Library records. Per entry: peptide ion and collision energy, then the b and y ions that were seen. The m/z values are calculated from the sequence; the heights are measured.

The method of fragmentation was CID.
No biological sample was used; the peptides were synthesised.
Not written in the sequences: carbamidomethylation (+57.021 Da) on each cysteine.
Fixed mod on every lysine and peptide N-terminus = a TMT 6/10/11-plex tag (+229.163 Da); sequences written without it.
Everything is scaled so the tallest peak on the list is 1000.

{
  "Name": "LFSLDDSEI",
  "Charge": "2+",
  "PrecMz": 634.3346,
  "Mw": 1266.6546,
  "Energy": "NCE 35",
  "mass": [577.355,578.230,920.493,1136.567,690.439,1007.525,490.323,805.466,463.203,691.314,261.145,343.254,348.177,778.346,925.415],
  "intensity": [1000,650,650,650,350,350,300,200,150,150,100,100,50,50,50],
  "label": ["b3","y5","b6","b8","b4","b7","b2","b5","y4","y6","y2","b1","y3","y7","y8"]
}

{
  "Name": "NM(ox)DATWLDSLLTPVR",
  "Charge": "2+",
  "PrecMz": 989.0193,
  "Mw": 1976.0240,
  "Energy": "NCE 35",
  "mass": [785.488,1371.763,1192.551,606.275,900.515,1013.599,1199.678],
  "intensity": [1000,461,385,231,154,77,77],
  "label": ["y7","y12","b8","b3","y8","y9","y10"]
}

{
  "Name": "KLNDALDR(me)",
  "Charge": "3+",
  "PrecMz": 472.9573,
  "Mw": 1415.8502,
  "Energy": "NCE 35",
  "mass": [614.869,465.295,407.781,189.135,488.283,603.310,557.355,294.218,350.760,359.180,417.246,500.813,304.162,717.353,830.437,587.428,700.512],
  "intensity": [1000,460,240,210,130,80,60,50,40,40,40,30,20,20,20,10,10],
  "label": ["b7++","b4++","b3++","y1","y4","y5","b6++","b1++","b2++","y6++","y3","b5++","y2","y6","y7","b1","b2"]
}

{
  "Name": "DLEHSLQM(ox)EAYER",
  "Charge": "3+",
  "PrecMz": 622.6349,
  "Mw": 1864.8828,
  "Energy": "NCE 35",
  "mass": [406.211,587.324,526.782,814.340,362.695,724.383,942.399,462.753,600.300,667.305,538.262,846.393,471.703,700.340,664.821,467.225,924.499,1055.483,1142.515,345.197,571.761,811.415,640.290,781.872,304.162,458.281,528.245,761.354,1052.557],
  "intensity": [1000,889,815,667,593,556,556,481,407,370,333,333,296,296,259,222,222,222,222,148,148,148,111,111,74,74,74,74,74],
  "label": ["b5++","b3","b7++","y6","b4++","b4","y7","b6++","b8++","y5","y4","b12++","y7++","b10++","b9++","y3","b6","y8","y9","b1","y9++","b5","y10++","b11++","y2","b2","y8++","y12++","b7"]
}

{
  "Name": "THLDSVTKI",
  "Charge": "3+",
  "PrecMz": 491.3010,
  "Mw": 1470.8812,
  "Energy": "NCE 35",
  "mass": [441.748,590.407,348.698,392.214,468.277,776.508,291.184,581.361,689.476,696.388,891.535,670.901,783.420],
  "intensity": [1000,430,320,240,100,60,40,30,30,20,20,10,10],
  "label": ["b6++","y3","b4++","b5++","b2","y5","b3++","b3","y4","b4","y6","b8++","b5"]
}

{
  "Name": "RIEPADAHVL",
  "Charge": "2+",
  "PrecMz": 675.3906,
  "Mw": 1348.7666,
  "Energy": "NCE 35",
  "mass": [625.330,560.309,609.843,911.515,456.261,628.398,982.552,439.266,722.383,491.780,386.271,964.510,368.229,499.355,1119.611,554.293,482.759,796.488],
  "intensity": [1000,870,710,290,160,110,100,90,60,50,40,40,30,30,30,20,10,10],
  "label": ["y6","b8++","b9++","b6","b6++","b3","b7","y4","y7","b7++","b1","y9","y3","b2","b8","y5","y9++","b5"]
}

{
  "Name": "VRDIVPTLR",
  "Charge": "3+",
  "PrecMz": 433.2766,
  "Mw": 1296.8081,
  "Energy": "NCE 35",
  "mass": [300.687,698.456,486.303,505.813,562.355,407.245,175.119,357.229,585.372,243.655,243.174,389.251,812.519],
  "intensity": [1000,200,150,90,80,70,50,50,40,20,10,10,10],
  "label": ["b3++","y6","y4","b7++","b8++","y7++","y1","b4++","y5","y4++","b2++","y3","b5"]
}

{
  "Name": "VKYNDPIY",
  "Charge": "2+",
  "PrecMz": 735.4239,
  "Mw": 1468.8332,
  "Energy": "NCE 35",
  "mass": [539.818,644.887,1078.630,588.345,482.305,392.218,963.603],
  "intensity": [1000,140,70,60,30,20,10],
  "label": ["b5++","b7++","b5","b6++","b4++","y3","b4"]
}

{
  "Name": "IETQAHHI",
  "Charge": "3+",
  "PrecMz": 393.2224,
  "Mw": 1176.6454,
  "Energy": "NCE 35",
  "mass": [523.783,477.257,472.297,353.685,343.254,573.345,269.161,406.220,239.132,605.315,455.253,701.403,132.102,303.161,772.440,203.614,909.499,706.363],
  "intensity": [1000,800,680,410,340,320,250,250,130,110,100,100,60,40,40,30,30,10],
  "label": ["b7++","y4","b2","y6++","b1","b3","y2","y3","y4++","y5","b6++","b4","y1","y5++","b5","y3++","b6","y6"]
}

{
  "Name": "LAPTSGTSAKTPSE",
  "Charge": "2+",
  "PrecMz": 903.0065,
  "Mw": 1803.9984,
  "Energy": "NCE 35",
  "mass": [737.438,1391.722,414.291,686.914,829.480,343.254,756.445,790.451,1462.759,731.883,857.493,1106.589,1193.621,861.488,948.520,699.424,1015.562,612.392,696.364,433.193,944.525,1049.568,332.145,785.964,1294.669,1372.820,1473.868,511.344],
  "intensity": [1000,810,670,640,390,340,150,140,140,130,110,90,90,80,80,70,70,60,60,50,40,40,30,30,30,30,30,10],
  "label": ["b11++","y12","b2","b10++","b13++","b1","b6","y5","y13","y13++","b7","y9","y10","y6","y7","b5","b9","b4","y12++","y4","b8","y8","y3","b12++","y11","b10","b11","b3"]
}

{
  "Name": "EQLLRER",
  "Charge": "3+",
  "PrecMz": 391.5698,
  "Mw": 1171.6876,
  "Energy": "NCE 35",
  "mass": [499.795,487.271,407.748,175.119,435.274,600.355,230.635,359.213,304.162,287.177,343.719,713.440,460.263,573.347],
  "intensity": [1000,850,720,650,480,440,420,420,210,140,70,70,50,50],
  "label": ["b6++","b2","y6++","y1","b5++","b3","y3++","b1","y2","y4++","y5++","b4","y3","y4"]
}